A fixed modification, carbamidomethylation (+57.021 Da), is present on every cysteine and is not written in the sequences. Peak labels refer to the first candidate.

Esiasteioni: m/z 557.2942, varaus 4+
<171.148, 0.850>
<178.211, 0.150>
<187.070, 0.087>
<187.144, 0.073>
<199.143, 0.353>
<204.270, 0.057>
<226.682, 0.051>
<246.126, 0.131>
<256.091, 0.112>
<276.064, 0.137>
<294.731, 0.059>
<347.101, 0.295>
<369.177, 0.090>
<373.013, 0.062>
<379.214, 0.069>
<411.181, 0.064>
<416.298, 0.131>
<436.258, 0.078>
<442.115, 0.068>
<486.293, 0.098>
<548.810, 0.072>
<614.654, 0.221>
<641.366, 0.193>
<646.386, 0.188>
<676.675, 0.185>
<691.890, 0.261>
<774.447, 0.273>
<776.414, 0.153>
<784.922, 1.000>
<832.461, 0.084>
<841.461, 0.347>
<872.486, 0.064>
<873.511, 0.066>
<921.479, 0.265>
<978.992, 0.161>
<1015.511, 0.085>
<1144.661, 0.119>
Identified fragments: y3 = 416.298 | y5 = 646.386 | y6 = 774.447 | y7 = 873.511 | y10 = 1144.661 | y11²⁺ = 641.366 | y12²⁺ = 691.890 | y14²⁺ = 784.922 | y15²⁺ = 841.461 | y16²⁺ = 921.479 | y16³⁺ = 614.654 | y17²⁺ = 978.992 | y18³⁺ = 676.675 | b2 = 199.143 | y6-NH3²⁺ = 379.214 | y14-NH3²⁺ = 776.414 | y15-H2O²⁺ = 832.461 | a2 = 171.148 | internal-AD = 187.070 | internal-DC = 276.064 | internal-ADC = 347.101
Sequence: VVADCLGETHGLTVQTEIRK
Probability: 99%
Runners-up: nothing close
Modified residues: only the fixed ones
Molecular formula: C94H160N28O32S
Explained intensity: 81%
Observed mass: 2225.148 Da
Residues the ladder does not order: G7-E8, G11-T13, T16-E17, I18-K20

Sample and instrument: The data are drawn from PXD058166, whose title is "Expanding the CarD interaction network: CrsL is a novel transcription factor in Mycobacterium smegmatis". The sample is from Mycolicibacterium smegmatis. Experimental condition: material: cells; genotype: wild type (untagged); time: stationary phase (24 h); medium: Middlebrook 7H9 with 0.2% glycerol and 0.05% Tween 80; extract: anti-FLAG immunoprecipitation eluate. Digest: trypsin. Tandem mass spectra were obtained on Orbitrap Fusion Lumos by means of HCD fragmentation.